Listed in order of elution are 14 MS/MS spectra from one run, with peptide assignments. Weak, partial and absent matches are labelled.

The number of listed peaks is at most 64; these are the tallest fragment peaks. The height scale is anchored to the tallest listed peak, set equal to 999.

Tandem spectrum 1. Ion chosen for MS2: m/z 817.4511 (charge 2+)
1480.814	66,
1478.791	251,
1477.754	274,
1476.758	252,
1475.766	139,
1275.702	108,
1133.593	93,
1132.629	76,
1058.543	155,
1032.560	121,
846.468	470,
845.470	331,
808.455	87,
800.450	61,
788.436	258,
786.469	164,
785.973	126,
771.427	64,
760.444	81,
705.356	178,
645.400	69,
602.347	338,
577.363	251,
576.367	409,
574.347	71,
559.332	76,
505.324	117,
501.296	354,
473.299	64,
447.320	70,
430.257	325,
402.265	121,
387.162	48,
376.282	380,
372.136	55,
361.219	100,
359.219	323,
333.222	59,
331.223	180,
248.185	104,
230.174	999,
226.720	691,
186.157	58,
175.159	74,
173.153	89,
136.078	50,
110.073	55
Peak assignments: 230.174 is whole tag | 331.223 is a1 | 359.219 is b1 | 376.282 is y1 | 402.265 is a2 | 430.257 is b2 | 473.299 is a3 | 501.296 is b3 | 505.324 is y2 | 559.332 is y3-NH3 | 574.347 is a4 | 576.367 is y3 | 577.363 is y3 isotope | 602.347 is b4 | 771.427 is y5-NH3 | 788.436 is b5 | 845.470 is y6 | 846.468 is y6 isotope
Ranking:
1) [+229.1629]-EAATWGPDAEK[+229.1629] selected as M+1 - 99%
Calculated mass: 1631.8561 Da
Backbone bonds with an ion: 8 of 10

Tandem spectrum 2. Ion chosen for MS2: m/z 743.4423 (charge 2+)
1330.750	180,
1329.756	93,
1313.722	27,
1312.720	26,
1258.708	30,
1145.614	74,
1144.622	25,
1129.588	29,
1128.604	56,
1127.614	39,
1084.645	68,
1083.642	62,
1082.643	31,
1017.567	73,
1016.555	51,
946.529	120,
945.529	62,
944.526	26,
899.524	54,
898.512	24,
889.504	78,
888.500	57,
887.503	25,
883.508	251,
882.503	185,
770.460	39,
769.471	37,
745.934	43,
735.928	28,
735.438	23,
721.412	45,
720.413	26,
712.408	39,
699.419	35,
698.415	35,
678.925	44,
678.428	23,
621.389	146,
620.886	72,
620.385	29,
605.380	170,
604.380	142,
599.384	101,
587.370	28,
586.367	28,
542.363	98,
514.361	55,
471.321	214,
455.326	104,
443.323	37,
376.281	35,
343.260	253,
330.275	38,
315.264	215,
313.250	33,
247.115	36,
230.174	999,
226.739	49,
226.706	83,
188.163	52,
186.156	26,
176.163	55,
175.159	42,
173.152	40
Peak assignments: 230.174 is whole tag | 247.115 is y2 | 315.264 is a1 | 343.260 is b1 | 443.323 is a2 | 471.321 is b2 | 514.361 is a3 | 542.363 is b3 | 586.367 is y3-H2O | 599.384 is b4 | 604.380 is y3 | 620.385 is b8++ | 678.428 is b5-H2O | 882.503 is b7 | 887.503 is y6 | 944.526 is y7
Ranking:
1) [+229.1629]-IQAGPADK[+229.1629]PM - 99%
Calculated mass: 1484.8427 Da
Backbone bonds with an ion: 6 of 9

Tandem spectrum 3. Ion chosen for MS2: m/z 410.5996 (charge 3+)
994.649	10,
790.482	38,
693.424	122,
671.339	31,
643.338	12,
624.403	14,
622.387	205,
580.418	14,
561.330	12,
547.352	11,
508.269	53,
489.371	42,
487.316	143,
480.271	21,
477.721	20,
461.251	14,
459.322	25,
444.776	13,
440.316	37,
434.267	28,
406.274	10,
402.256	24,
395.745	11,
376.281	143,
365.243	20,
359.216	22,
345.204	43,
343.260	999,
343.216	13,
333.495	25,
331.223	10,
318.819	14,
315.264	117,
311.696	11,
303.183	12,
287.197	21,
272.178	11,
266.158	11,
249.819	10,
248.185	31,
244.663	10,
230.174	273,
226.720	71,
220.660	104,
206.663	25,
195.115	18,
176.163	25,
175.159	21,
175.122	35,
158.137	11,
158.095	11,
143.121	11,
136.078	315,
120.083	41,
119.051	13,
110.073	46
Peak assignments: 136.078 is immonium Y | 195.115 is internal PP | 230.174 is whole tag | 266.158 is internal PPA | 303.183 is y3-NH3++ | 311.696 is y3++ | 315.264 is a1 | 343.260 is b1 | 376.281 is y1 | 395.745 is y5++ | 440.316 is b2 | 459.322 is y2 | 622.387 is y3 | 693.424 is y4 | 790.482 is y5
Ranking:
1) [+229.1629]-IPPAYT[-18.0106]K[+229.1629] - 90%
Calculated mass: 1228.7585 Da
Backbone bonds with an ion: 6 of 6

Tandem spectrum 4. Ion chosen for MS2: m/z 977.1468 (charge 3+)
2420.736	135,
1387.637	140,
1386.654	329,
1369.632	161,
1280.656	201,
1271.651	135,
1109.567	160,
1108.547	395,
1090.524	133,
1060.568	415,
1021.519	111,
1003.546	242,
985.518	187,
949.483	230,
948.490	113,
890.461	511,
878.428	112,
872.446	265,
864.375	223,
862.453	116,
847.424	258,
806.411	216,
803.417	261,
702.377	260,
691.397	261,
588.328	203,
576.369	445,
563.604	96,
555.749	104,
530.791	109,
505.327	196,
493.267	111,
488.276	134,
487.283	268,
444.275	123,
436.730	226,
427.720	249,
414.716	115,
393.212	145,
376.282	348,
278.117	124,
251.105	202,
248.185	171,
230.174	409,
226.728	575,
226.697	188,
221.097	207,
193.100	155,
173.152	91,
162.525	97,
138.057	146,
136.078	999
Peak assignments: 136.078 is immonium Y | 193.100 is internal GY-CO | 221.097 is internal GY | 230.174 is whole tag | 251.105 is internal YS | 278.117 is internal GYG | 376.282 is y1 | 487.283 is b3 | 505.327 is y2 | 576.369 is y3 | 588.328 is b4 | 691.397 is y4 | 702.377 is b5 | 803.417 is b6 | 862.453 is a7 | 872.446 is b7-H2O | 890.461 is b7 | 1003.546 is b8 | 1021.519 is y7 | 1060.568 is b9 | 1108.547 is y8 | 1109.567 is y8 isotope | 1280.656 is b11 | 1369.632 is y10-NH3 | 1386.654 is y10 | 1387.637 is y10 isotope
Ranking:
1) [+229.1629]-DAATNTSLGYGYVN[+0.9840]YSNTDDAEK[+229.1629] selected as M+1 - 80%
2) [+229.1629]-DAATNTSLGYGYVNYSNTDDAEK[+229.1629] selected as M+2 - 5%
A deamidated peptide is hard to tell from a heavier isotope of the unmodified one.

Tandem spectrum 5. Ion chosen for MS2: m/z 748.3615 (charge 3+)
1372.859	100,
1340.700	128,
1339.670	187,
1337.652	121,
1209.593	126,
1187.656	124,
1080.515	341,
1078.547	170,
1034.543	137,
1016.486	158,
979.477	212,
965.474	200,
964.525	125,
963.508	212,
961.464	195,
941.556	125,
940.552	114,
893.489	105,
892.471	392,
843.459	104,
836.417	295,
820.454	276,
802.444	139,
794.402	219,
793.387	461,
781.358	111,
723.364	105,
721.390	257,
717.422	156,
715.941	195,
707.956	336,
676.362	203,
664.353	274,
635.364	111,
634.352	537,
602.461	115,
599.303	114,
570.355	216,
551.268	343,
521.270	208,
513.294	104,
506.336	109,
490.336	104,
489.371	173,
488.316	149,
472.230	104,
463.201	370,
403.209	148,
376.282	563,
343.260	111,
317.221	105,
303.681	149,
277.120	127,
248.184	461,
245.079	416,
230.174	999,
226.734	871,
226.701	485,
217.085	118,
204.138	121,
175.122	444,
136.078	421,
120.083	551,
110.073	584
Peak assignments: 175.122 is y1 | 230.174 is whole tag | 403.209 is internal LAW[+31.9898] | 463.201 is y3-NH3 | 521.270 is b3 | 551.268 is y4 | 570.355 is b4-CH4SO | 634.352 is b4 | 635.364 is b4 isotope | 664.353 is y5 | 721.390 is b5 | 793.387 is y6 | 794.402 is y6 isotope | 836.417 is b6 | 892.471 is y7 | 893.489 is y7 isotope | 963.508 is y8 | 964.525 is y8 isotope | 965.474 is b7 | 1016.486 is b8-CH4SO | 1034.543 is y9
Ranking:
1) [+229.1629]-SM[+15.9949]GLSDEDEAAVELAW[+31.9898]SR - 80%

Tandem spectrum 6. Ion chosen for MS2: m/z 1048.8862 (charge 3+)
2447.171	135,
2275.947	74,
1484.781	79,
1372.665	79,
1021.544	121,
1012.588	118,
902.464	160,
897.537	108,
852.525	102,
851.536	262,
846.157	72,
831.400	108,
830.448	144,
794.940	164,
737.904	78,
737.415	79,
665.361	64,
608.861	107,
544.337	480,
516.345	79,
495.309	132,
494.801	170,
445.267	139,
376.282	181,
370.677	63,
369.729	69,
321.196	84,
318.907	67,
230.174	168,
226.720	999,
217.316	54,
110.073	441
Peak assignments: 110.073 is immonium H | 230.174 is whole tag | 376.282 is y1 | 445.267 is b2 | 494.801 is b7++ | 495.309 is b7++ isotope | 516.345 is a3 | 544.337 is b3 | 608.861 is b9++ | 737.415 is b11++ | 794.940 is b12++ | 830.448 is b13++ | 851.536 is b6 | 852.525 is b6 isotope | 897.537 is y6 | 1012.588 is y7 | 1484.781 is y11
Ranking:
1) [+229.1629]-NTVPPIHIDQEN[+0.9840]AIDEDDSSYALK[+229.1629] selected as M+1 - 65%
2) [+229.1629]-NTVPPIHIDQ[+0.9840]ENAIDEDDSSYALK[+229.1629] selected as M+1 - 20%

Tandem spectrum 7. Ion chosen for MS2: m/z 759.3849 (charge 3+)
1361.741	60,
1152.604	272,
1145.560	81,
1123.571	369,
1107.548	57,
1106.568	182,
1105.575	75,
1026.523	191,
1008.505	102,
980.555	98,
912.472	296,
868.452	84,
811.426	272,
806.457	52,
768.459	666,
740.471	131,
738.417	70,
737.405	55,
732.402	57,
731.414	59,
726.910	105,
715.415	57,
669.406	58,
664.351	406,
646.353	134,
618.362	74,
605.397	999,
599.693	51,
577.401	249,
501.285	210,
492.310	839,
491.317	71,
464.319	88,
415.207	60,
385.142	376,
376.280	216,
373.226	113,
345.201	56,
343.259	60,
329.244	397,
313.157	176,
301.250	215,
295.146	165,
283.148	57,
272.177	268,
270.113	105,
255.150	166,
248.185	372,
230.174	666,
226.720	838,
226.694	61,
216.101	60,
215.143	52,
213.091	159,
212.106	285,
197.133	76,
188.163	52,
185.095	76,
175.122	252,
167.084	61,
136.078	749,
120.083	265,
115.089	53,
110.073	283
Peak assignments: 120.083 is immonium F | 136.078 is immonium Y | 175.122 is y1 | 185.095 is internal PD-CO | 212.106 is internal PN | 213.091 is internal PD | 216.101 is internal NT | 230.174 is whole tag | 255.150 is y2-NH3 | 270.113 is internal PDG | 272.177 is y2 | 295.146 is internal PNT-H2O | 301.250 is a1 | 313.157 is internal PNT | 329.244 is b1 | 373.226 is y3 | 385.142 is internal PDGD | 464.319 is a2 | 492.310 is b2 | 501.285 is y4 | 577.401 is a3 | 605.397 is b3 | 664.351 is y5 | 740.471 is a4 | 768.459 is b4 | 811.426 is y6 | 912.472 is y7 | 980.555 is b6 | 1008.505 is y8-H2O | 1026.523 is y8 | 1105.575 is y9-H2O | 1106.568 is y9-H2O isotope | 1123.571 is y9 | 1152.604 is b8
Ranking:
1) [+229.1629]-VYIYPDGDPNTFYQTPR selected as M+1 - 90%
Calculated mass: 2274.1160 Da
Backbone bonds with an ion: 14 of 16

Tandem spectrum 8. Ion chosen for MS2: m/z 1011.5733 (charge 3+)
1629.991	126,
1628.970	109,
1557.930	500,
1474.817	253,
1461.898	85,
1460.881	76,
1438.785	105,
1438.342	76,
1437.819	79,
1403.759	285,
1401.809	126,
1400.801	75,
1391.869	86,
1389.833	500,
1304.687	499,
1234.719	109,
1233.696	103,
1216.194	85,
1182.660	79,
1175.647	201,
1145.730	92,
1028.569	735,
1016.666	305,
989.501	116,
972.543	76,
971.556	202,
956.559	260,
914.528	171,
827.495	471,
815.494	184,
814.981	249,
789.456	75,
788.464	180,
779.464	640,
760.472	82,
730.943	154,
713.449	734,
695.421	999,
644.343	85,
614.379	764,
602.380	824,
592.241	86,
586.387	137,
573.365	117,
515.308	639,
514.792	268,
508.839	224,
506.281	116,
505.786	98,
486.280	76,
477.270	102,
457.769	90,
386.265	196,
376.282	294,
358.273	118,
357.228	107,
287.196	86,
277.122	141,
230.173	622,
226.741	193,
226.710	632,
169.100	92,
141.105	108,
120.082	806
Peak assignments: 120.082 is immonium F | 141.105 is internal AP-CO | 169.100 is internal AP | 230.173 is whole tag | 277.122 is internal FE | 287.196 is b1 | 358.273 is a2 | 376.282 is y1 | 386.265 is b2 | 508.839 is y5++ | 515.308 is b3 | 573.365 is y6++ | 586.387 is a4 | 602.380 is y3 | 614.379 is b4 | 695.421 is y8++ | 713.449 is b5 | 730.943 is y9++ | 779.464 is y10++ | 788.464 is internal PFEGK[+229.1629] | 789.456 is internal PFEGK[+229.1629] isotope | 814.981 is y11++ | 815.494 is y11++ isotope | 827.495 is b6 | 914.528 is b7 | 971.556 is b8 | 972.543 is b8 isotope | 1016.666 is y5 | 1028.569 is b9 | 1175.647 is b10 | 1304.687 is b11 | 1389.833 is y8 | 1403.759 is b12 | 1460.881 is y9 | 1461.898 is y9 isotope | 1474.817 is b13 | 1557.930 is y10 | 1628.970 is y11 | 1629.991 is y11 isotope
Ranking:
1) [+229.1629]-GVEVVNSGGFEVAPAPFEGK[+229.1629]PEK[+229.1629] selected as M+1 - 99%
Calculated mass: 3030.6635 Da
Backbone bonds with an ion: 19 of 22

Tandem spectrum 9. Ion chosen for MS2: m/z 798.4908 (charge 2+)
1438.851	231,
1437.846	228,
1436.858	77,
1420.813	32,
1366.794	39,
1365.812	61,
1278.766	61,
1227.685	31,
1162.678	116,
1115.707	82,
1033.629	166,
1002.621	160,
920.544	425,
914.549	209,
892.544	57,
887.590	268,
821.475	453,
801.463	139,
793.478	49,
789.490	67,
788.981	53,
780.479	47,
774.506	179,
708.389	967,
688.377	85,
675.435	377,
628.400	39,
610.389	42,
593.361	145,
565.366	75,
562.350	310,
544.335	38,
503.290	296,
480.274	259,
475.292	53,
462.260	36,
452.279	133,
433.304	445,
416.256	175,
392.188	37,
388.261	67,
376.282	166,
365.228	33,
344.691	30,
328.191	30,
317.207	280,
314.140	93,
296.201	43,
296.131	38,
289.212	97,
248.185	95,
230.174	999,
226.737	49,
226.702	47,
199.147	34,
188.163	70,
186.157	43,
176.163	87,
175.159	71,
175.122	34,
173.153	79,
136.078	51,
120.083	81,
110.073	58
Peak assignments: 136.078 is immonium Y | 230.174 is whole tag | 289.212 is a1 | 317.207 is b1 | 328.191 is internal DLV | 376.282 is y1 | 392.188 is internal YLD | 433.304 is y2 | 452.279 is a2 | 462.260 is b2-H2O | 480.274 is b2 | 544.335 is y3-H2O | 562.350 is y3 | 565.366 is a3 | 593.361 is b3 | 675.435 is y4 | 708.389 is b4 | 774.506 is y5 | 788.981 is precursor-H2O++ | 789.490 is precursor-H2O++ isotope | 793.478 is a5 | 821.475 is b5 | 887.590 is y6 | 892.544 is a6 | 920.544 is b6 | 1002.621 is y7 | 1033.629 is b7 | 1115.707 is y8 | 1162.678 is b8 | 1278.766 is y9
Ranking:
1) [+229.1629]-SYLDLVIEGK[+229.1629] selected as M+1 - 99%
Calculated mass: 1593.9384 Da
Backbone bonds with an ion: 9 of 9

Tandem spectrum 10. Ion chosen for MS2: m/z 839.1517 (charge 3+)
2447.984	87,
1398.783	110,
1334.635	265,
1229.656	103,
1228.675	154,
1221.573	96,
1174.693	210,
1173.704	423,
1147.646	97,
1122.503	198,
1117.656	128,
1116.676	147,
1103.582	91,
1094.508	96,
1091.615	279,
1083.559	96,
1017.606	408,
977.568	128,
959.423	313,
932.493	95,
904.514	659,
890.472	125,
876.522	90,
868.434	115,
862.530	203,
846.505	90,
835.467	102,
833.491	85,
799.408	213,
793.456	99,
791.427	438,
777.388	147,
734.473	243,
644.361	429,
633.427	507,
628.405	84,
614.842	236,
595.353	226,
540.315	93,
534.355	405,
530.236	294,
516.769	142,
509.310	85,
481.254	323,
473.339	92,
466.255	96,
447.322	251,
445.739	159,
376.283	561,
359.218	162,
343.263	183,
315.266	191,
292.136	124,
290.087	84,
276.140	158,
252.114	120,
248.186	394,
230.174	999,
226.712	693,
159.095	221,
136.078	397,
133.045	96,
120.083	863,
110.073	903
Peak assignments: 110.073 is immonium H | 120.083 is immonium F | 230.174 is whole tag | 252.114 is internal HN | 359.218 is b1 | 376.283 is y1 | 447.322 is y2 | 534.355 is y3 | 614.842 is y9++ | 633.427 is y4 | 644.361 is b4 | 734.473 is y5 | 791.427 is b5 | 862.530 is y6 | 876.522 is a6 | 904.514 is b6 | 977.568 is y7 | 1017.606 is b7 | 1091.615 is y8 | 1116.676 is b8 | 1173.704 is b9 | 1174.693 is b9 isotope | 1228.675 is y9 | 1398.783 is y11
Ranking:
1) [+229.1629]-ELGDFLLVGIHNDQTVSAK[+229.1629] selected as M+1 - 99%
Calculated mass: 2513.3895 Da
Backbone bonds with an ion: 16 of 18

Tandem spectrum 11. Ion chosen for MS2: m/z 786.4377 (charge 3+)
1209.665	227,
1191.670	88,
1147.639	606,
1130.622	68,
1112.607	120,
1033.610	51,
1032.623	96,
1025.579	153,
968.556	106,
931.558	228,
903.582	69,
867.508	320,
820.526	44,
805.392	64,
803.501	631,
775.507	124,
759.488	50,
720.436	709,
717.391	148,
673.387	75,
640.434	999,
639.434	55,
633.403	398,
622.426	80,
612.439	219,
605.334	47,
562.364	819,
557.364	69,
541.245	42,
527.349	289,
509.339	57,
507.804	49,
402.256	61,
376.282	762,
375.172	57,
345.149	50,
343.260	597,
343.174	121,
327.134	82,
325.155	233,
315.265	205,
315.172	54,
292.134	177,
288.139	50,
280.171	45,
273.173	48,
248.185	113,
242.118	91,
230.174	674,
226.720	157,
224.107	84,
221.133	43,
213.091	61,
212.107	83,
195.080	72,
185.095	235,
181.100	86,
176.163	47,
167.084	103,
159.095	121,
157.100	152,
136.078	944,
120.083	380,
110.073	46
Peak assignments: 120.083 is immonium F | 136.078 is immonium Y | 157.100 is internal PS-CO | 159.095 is immonium W | 167.084 is internal PS-H2O | 185.095 is internal PS | 213.091 is internal DP | 224.107 is internal PSG-H2O | 230.174 is whole tag | 242.118 is internal PSG | 273.173 is y2-NH3++ | 292.134 is internal YQ | 315.265 is a1 | 327.134 is internal QTD-H2O | 343.260 is b1 | 345.149 is internal QTD | 376.282 is y1 | 509.339 is b3-H2O | 527.349 is b3 | 562.364 is y2 | 605.334 is y9++ | 612.439 is a4 | 622.426 is b4-H2O | 633.403 is y3 | 640.434 is b4 | 720.436 is y4 | 775.507 is a5 | 803.501 is b5 | 867.508 is y5 | 931.558 is b6 | 968.556 is y6 | 1025.579 is y7 | 1112.607 is y8 | 1130.622 is b8-NH3 | 1147.639 is b8 | 1209.665 is y9
Ranking:
1) [+229.1629]-LPSLYQTDPSGTFSAWK[+229.1629] selected as M+1 - 99%
Calculated mass: 2355.2516 Da
Backbone bonds with an ion: 14 of 16

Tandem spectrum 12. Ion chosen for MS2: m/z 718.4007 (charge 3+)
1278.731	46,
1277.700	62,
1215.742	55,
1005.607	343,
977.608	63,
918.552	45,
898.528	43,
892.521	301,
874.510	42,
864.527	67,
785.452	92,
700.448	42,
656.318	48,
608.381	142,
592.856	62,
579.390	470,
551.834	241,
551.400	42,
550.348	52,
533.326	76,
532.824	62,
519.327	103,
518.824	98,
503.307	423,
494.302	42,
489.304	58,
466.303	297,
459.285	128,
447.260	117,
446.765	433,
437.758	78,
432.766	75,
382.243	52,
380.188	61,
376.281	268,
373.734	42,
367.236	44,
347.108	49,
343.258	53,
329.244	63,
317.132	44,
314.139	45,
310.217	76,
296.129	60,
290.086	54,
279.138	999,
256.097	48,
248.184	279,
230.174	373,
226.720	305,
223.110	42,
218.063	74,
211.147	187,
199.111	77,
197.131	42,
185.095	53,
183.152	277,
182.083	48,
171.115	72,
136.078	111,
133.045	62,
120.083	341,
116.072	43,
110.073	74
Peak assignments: 110.073 is immonium H | 133.045 is immonium C(cam) | 136.078 is immonium Y | 171.115 is internal TP-CO | 182.083 is y1 | 183.152 is internal LP-CO | 185.095 is internal PS | 199.111 is internal TP | 211.147 is internal LP | 218.063 is internal GC[+57.0215] | 230.174 is whole tag | 279.138 is y2 | 290.086 is internal C[+57.0215]E | 296.129 is internal PSE-H2O | 310.217 is internal PIV | 314.139 is internal PSE | 317.132 is internal VGC[+57.0215] | 329.244 is b1 | 347.108 is internal GC[+57.0215]E | 367.236 is internal PIVG | 380.188 is y3 | 382.243 is b5++ | 437.758 is b6-H2O++ | 446.765 is b6++ | 447.260 is b6++ isotope | 466.303 is b2 | 494.302 is b7-H2O++ | 503.307 is b7++ | 551.400 is a3 | 551.834 is b8++ | 579.390 is b3 | 608.381 is b9++ | 656.318 is internal PIVGC[+57.0215]E | 864.527 is a6 | 874.510 is b6-H2O | 892.521 is b6 | 977.608 is a7 | 1005.607 is b7 | 1215.742 is b9
Ranking:
1) [+229.1629]-VHLPSEIPIVGC[+57.0215]ELTPY - 99%
Calculated mass: 2152.1441 Da
Backbone bonds with an ion: 11 of 16

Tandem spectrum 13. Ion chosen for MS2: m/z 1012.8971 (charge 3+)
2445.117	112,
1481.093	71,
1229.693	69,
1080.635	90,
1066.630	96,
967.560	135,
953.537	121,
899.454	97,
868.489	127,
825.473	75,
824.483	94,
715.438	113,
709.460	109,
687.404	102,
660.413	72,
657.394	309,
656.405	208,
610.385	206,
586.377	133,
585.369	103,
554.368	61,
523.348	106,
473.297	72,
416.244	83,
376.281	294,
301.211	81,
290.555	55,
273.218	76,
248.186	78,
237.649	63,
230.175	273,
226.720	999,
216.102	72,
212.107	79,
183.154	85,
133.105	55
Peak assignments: 212.107 is internal PN | 216.102 is internal NT | 230.175 is whole tag | 273.218 is a1 | 301.211 is b1 | 376.281 is y1 | 416.244 is b2 | 523.348 is y2 | 610.385 is y3 | 657.394 is b5 | 709.460 is y4 | 824.483 is y5 | 825.473 is y5 isotope | 868.489 is b7 | 953.537 is y6 | 967.560 is b8 | 1066.630 is y7 | 1080.635 is b9 | 1229.693 is y8
Ranking:
1) [+229.1629]-AN[+0.9840]AVAPNVINTPLSQSYLEDVSFK[+229.1629] - 75%
2) [+229.1629]-ANAVAPN[+0.9840]VINTPLSQSYLEDVSFK[+229.1629] - 20%
The doubt is over which residue is modified.

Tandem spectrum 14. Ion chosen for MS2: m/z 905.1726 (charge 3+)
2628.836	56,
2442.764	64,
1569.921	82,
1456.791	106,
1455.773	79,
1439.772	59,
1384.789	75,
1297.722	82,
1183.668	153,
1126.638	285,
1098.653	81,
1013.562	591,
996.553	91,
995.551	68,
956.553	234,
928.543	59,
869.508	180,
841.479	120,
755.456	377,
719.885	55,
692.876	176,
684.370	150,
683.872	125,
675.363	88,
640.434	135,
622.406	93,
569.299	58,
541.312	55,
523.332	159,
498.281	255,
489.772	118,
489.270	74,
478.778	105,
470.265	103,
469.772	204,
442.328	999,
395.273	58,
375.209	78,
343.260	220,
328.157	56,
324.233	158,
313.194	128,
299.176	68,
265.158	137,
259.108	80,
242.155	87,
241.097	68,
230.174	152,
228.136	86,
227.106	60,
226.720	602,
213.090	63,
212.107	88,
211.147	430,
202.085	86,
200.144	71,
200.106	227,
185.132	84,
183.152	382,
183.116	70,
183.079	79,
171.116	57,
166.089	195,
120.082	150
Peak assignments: 120.082 is immonium F | 166.089 is y1 | 171.116 is internal GL | 183.152 is internal PI-CO | 185.132 is internal AL | 200.106 is internal AQ | 200.144 is internal QV-CO | 202.085 is internal NS | 211.147 is internal PI | 227.106 is internal EP | 228.136 is internal QV | 230.174 is whole tag | 241.097 is internal NSG-H2O | 242.155 is internal LQ | 259.108 is internal NSG | 265.158 is y2 | 299.176 is internal AQV | 313.194 is internal ALQ | 324.233 is internal PII | 328.157 is internal TEP | 343.260 is b1 | 375.209 is y3-H2O | 395.273 is internal PIIA | 442.328 is b2 | 523.332 is internal PIIAQ | 622.406 is internal PIIAQV | 640.434 is b4 | 755.456 is b5 | 869.508 is b6 | 928.543 is a7 | 956.553 is b7 | 995.551 is b8-H2O | 1013.562 is b8 | 1098.653 is a9 | 1126.638 is b9 | 1183.668 is b10 | 1297.722 is b11 | 1455.773 is b13 | 1456.791 is b13 isotope
Ranking:
1) [+229.1629]-LVPTDNSGLGNSALQTEPIIAQVF - 99%
Calculated mass: 2712.4537 Da
Backbone bonds with an ion: 13 of 23

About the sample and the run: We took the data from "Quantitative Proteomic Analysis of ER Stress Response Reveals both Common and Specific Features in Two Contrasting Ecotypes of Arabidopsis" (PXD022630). The origin of the sample is Arabidopsis thaliana. Conditions of this sample: material: whole seedlings. Proteolysis: trypsin. Acquired on Q Exactive with HCD.